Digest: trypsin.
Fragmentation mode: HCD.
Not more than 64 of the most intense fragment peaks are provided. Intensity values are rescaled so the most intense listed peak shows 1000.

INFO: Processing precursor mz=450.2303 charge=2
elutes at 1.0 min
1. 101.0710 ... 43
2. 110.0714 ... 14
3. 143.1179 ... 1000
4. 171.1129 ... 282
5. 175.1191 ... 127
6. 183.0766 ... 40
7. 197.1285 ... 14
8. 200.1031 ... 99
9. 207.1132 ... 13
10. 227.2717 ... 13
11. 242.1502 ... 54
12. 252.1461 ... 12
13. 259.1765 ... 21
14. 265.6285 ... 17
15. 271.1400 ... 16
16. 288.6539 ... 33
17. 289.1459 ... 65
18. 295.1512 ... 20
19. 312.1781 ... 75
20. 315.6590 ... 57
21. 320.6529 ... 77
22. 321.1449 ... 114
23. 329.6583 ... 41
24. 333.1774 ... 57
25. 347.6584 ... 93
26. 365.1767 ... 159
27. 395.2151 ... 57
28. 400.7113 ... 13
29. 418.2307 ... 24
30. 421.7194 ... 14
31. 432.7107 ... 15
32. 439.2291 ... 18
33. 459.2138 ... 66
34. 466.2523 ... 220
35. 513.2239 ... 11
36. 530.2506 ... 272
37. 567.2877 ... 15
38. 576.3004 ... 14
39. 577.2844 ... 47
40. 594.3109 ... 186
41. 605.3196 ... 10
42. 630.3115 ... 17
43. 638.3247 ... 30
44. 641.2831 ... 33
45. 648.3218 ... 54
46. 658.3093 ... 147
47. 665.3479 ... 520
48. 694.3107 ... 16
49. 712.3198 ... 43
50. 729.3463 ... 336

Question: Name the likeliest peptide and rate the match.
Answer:
1. GIAQAM(+15.99)HR, 99%

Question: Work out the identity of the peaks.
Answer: imm. Q (101.0710), imm. H (110.0714), a2 (143.1179), b2 (171.1129), y1 (175.1191), int(AQ) (200.1031), b3 (242.1502), y4^2+ (265.6285), int(AQA) (271.1400), y2-17 (295.1512), y2 (312.1781), y5-17^2+ (321.1449), y5^2+ (329.6583), y6-64^2+ (333.1774), y6^2+ (365.1767), y3-64 (395.2151), precursor-64^2+ (418.2307), y7^2+ (421.7194), y3 (459.2138), y4-64 (466.2523), y4-17 (513.2239), y4 (530.2506), y5-64 (594.3109), y5-17 (641.2831), y5 (658.3093), y6-64 (665.3479), y6-17 (712.3198), y6 (729.3463)